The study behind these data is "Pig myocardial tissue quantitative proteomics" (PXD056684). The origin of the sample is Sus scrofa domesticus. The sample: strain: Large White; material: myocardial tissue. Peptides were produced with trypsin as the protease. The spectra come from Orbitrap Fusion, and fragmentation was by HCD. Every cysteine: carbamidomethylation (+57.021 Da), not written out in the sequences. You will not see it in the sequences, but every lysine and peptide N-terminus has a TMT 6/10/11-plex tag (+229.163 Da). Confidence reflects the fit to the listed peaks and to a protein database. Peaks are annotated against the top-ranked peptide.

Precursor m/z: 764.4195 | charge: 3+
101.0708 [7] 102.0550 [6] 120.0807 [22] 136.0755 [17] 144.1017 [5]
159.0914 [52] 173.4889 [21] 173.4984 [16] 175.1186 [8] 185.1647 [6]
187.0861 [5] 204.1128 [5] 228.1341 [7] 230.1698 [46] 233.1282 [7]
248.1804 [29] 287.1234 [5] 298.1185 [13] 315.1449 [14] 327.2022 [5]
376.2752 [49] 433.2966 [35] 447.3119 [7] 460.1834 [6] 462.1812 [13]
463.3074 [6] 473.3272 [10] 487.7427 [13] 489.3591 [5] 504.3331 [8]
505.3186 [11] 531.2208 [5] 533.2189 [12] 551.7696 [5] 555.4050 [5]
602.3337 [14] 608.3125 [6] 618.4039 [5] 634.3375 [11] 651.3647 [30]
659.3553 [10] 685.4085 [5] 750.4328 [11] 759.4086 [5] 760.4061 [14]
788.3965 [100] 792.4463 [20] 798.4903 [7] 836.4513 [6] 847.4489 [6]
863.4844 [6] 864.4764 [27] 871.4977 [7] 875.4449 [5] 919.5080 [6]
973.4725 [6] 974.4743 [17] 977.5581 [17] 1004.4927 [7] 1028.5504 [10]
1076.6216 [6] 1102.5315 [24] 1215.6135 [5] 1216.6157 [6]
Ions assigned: 376.2752 y1 +K, 433.2966 y2 +G, 651.3647 y3 +W(+31.99), 750.4328 y4 +V, 864.4764 y5 +N, 977.5581 y6 +L, 1076.6216 y7 +V, 602.3337 b4, 659.3553 b5 +G, 788.3965 b6 +E, 974.4743 b7 +W, 1102.5315 b8 +Q, 1215.6135 b9 +L, 634.3375 y3-NH3, 847.4489 y5-NH3, 836.4513 y12-H2O++, 760.4061 a6, 228.1341 LN internal, 315.1449 WQ internal, 327.2022 VLN internal, 101.0708 immonium Q, 102.0550 immonium E, 159.0914 immonium W, 230.1698 cleaved tag, 1216.6157 b9 iso1
Best match: GLSDGEWQLVLNVW(+31.99)GK (0.90)
Formula: C99[13C]8H165N23[15N]2O30; Theoretical neutral mass: 2290.2363 Da; Backbone bonds with an ion: 12 of 15; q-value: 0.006; Neutral mass: 2290.237 Da